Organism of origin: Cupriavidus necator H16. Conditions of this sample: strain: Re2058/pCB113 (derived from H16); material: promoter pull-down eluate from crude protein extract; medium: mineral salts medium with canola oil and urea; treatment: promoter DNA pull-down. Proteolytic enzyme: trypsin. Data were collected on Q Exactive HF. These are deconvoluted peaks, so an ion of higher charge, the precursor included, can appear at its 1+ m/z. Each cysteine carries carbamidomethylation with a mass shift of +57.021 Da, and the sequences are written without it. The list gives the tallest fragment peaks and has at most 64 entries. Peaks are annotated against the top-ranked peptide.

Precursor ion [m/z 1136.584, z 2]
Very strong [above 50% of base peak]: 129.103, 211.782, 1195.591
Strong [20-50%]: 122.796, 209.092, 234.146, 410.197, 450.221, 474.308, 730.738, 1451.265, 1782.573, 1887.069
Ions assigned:
234.15	y(2)
450.22	y(4)
1195.59	y(10)
129.10	y(1)-H2O
Best match: NKPAPQNLDVPPYQFLTDSK 60%; none of these 40%